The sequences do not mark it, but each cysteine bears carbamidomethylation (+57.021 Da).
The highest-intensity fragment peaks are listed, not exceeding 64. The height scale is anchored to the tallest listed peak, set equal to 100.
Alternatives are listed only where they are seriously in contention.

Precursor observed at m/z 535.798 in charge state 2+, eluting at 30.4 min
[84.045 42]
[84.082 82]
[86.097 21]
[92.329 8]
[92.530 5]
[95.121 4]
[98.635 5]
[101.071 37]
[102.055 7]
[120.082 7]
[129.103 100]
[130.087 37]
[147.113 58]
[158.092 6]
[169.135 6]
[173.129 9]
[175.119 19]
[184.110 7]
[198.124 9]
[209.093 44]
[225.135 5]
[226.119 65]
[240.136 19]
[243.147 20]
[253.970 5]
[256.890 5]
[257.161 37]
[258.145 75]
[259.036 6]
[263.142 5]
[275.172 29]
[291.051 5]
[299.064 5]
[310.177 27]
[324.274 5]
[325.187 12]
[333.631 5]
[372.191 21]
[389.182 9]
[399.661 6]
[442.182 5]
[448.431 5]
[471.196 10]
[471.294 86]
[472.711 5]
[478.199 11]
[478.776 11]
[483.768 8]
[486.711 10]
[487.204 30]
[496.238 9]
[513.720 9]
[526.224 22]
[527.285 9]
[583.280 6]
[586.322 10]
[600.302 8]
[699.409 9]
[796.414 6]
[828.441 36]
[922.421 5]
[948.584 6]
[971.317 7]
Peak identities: 147.113 (y1 +K); 275.172 (y2 +Q); 471.294 (y4 +PV); 586.322 (y5 +D); 699.409 (y6 +L); 828.441 (y7 +E); 478.776 (y8²⁺ +K); 243.147 (b2 +NK); 372.191 (b3 +E); 600.302 (b5 +LD); 796.414 (b7 +PV); 129.103 (y1-H2O); 130.087 (y1-NH3); 257.161 (y2-H2O); 258.145 (y2-NH3); 225.135 (b2-H2O); 226.119 (b2-NH3); 583.280 (b5-NH3); 527.285 (prec-NH3²⁺); 325.187 (internal-PVQ); 84.045 (Imm-E-H2O); 84.082 (Imm-K-NH3); 86.097 (Imm-L/I); 101.071 (Imm-Q); 102.055 (Imm-E)
Possible peptides:
* NKELDPVQK	0.99
PTMs: none
Formula: C46H79N13O16
Calculated mass: 1069.5768 Da
Matched intensity: 69%
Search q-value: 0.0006
Observed mass: 1069.581 Da
Termini: one end was not made by the enzyme
Residues the ladder does not order: P6-V7

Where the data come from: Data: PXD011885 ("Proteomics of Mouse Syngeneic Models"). organism=Mus musculus. Sample conditions: strain: F9; tumor type: teratocarcinoma; extract: membrane-enriched fraction. Digest: trypsin. Precursors were fragmented using HCD; instrument: Q Exactive.